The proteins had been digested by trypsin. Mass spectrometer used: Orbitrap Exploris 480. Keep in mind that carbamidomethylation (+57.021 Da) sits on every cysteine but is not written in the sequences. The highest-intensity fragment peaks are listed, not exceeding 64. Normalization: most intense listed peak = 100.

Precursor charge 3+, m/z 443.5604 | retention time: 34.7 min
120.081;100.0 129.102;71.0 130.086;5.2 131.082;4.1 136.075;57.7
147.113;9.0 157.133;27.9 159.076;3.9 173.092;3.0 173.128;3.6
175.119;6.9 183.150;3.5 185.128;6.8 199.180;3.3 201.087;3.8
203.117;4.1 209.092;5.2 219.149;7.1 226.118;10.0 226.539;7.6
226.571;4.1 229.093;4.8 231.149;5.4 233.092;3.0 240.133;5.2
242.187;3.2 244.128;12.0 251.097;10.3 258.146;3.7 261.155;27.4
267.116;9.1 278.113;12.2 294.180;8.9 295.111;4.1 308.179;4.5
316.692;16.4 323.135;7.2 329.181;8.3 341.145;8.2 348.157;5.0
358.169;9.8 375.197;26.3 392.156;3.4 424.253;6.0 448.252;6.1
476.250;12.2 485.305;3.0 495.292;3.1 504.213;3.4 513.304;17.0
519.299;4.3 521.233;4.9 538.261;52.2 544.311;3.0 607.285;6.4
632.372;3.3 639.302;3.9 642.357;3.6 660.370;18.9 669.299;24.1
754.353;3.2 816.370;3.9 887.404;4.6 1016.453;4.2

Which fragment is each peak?
147.11 [y1 +K]; 261.16 [y2 +N]; 131.08 [y2^2]; 375.20 [y3 +N]; 538.26 [y4 +Y]; 669.30 [y5 +M]; 816.37 [y6 +F]; 887.40 [y7 +A]; 1016.45 [y8 +E]; 185.13 [b2 +AL]; 513.30 [b5 +KEA]; 660.37 [b6 +F]; 129.10 [y1-18]; 130.09 [y1-17]; 244.13 [y2-17]; 358.17 [y3-17]; 521.23 [y4-17]; 424.25 [b4-18]; 495.29 [b5-18]; 642.36 [b6-18]; 157.13 [a2]; 485.31 [a5]; 632.37 [a6]; 173.09 [EA-28 internal]; 201.09 [EA internal]; 229.09 [NN internal]; 240.13 [KE-18 internal]; 242.19 [LK internal]; 258.15 [KE internal]; 267.12 [MY-28 internal]; 278.11 [YN internal]; 295.11 [MY internal]; 329.18 [KEA internal]; 348.16 [EAF internal]; 392.16 [YNN internal]; 476.25 [KEAF internal]; 120.08 [Imm-F]; 136.08 [Imm-Y]

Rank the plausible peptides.
ALKEAFMYNNK (prob. 99%)

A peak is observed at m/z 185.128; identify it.
The ion b2 gives the peak at m/z 185.128; it corresponds to the first 2 residues (AL), charge 1+.